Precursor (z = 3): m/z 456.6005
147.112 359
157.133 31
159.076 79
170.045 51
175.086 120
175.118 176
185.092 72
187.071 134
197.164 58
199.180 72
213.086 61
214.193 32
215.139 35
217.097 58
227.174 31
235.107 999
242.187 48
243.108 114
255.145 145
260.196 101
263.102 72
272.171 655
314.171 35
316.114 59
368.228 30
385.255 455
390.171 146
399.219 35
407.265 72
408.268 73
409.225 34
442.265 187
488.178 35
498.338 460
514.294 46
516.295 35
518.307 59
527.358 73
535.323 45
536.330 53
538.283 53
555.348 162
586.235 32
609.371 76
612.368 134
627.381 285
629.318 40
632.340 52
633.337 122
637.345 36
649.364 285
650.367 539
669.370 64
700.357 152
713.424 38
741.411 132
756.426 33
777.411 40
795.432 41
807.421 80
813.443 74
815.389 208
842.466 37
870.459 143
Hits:
1. KIEAIGEELLPR: 99%
PTMs: none | Monoisotopic mass: 1366.7820 Da | Error: -1.7 ppm | Share of listed intensity explained: 41% | Cleavages seen: 9 of 11 | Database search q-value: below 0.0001 | Observed mass: 1366.780 Da
Matched peaks: 175.118 y1, 272.171 y2, 385.255 y3, 498.338 y4, 627.381 y5, 756.426 y6, 813.443 y7, 242.187 b2, 442.265 b4, 555.348 b5, 612.368 b6, 741.411 b7, 870.459 b8, 255.145 y2-NH3, 368.228 y3-NH3, 609.371 y5-H2O, 795.432 y7-H2O, 214.193 a2, 314.171 internal IEA, 316.114 internal GEE

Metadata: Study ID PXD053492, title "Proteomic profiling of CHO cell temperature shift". The sample analysed here came from Cricetulus griseus. Digested with trypsin. Peptides were fragmented with HCD and the spectra were recorded on Orbitrap Eclipse.